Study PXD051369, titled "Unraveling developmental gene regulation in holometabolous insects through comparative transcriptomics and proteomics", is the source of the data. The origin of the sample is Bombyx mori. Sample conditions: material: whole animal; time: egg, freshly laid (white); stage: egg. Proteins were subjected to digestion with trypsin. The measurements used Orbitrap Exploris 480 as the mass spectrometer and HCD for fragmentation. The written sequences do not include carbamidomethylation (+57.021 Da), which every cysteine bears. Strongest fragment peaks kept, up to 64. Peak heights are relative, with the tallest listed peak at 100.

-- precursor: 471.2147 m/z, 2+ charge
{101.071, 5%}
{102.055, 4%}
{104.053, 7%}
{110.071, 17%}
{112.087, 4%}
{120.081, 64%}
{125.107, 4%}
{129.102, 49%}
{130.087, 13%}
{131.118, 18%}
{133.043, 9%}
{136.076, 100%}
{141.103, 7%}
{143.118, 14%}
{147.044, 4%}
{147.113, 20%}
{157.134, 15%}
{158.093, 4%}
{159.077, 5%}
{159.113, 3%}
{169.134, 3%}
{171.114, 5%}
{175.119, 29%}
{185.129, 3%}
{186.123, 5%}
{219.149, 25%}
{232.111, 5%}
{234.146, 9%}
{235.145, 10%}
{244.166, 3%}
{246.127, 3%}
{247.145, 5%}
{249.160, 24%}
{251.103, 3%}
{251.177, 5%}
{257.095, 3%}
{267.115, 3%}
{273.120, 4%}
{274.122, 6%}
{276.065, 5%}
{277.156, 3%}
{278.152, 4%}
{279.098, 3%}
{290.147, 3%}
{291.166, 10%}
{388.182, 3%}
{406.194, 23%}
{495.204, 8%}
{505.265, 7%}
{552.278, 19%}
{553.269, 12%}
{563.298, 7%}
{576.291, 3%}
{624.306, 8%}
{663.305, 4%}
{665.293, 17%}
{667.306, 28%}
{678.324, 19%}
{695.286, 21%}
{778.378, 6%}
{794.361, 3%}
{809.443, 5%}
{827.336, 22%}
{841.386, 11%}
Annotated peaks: 147.11 y1 +K; 278.15 y2 +M; 495.20 y4 +GC; 695.29 y6 +AE; 794.36 y7 +V; 247.15 b2 +FV; 129.10 y1-H2O; 130.09 y1-NH3; 219.15 a2; 102.06 imm E; 104.05 imm M; 120.08 imm F; 133.04 imm C(cam)
Candidate: FVAEGCMK [highly likely, 85%]; else LCDYVDR at M+1 [less likely, 10%]
Another sequence also explains some of the peaks.
Modified residues: only the fixed ones | Molecular formula: C40H64N10O12S2 | Bond coverage: 5 of 7 | Observed mass: 940.415 Da
Probably co-isolated: YLCVDGSK (2+), giving 234.15 y2; 277.16 b2; 291.17 y3; 406.19 y4; 505.27 y5; 665.29 y6; 778.38 y7